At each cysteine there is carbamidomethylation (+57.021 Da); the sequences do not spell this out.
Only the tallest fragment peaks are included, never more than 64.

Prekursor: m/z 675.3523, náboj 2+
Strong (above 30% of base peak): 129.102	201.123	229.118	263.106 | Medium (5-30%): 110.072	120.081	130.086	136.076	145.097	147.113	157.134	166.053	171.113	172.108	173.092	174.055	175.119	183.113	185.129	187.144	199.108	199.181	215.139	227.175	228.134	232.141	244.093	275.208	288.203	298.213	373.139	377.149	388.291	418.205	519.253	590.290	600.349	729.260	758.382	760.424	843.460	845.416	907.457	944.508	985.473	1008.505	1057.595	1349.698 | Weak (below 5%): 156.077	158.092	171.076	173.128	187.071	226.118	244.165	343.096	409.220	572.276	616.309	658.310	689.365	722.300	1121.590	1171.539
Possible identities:
1) DLLTM(ox)NEELKK, 99%
Formula: C57H100N14O21S; Precursor error: -0.6 ppm; Explained intensity: 45%; Observed mass: 1348.690 Da
Fragment annotation:
147.11: y(1)
275.21: y(2)
388.29: y(3)
760.42: y(6)
907.46: y(7)
1008.51: y(8)
1121.59: y(9)
229.12: b(2)
590.29: b(5)
129.10: y(1)-H2O
130.09: y(1)-NH3
843.46: y(7)-CH4SO
944.51: y(8)-CH4SO
1057.60: y(9)-CH4SO
572.28: b(5)-H2O
201.12: a(2)
1349.70: precursor
373.14: int. NEE

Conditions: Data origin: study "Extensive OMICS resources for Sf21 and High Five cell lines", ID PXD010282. The study's record names Spodoptera frugiperda and Trichoplusia ni. Cleaved with trypsin. Multiply charged fragments may be listed at their singly charged m/z, since the data were charge-deconvoluted.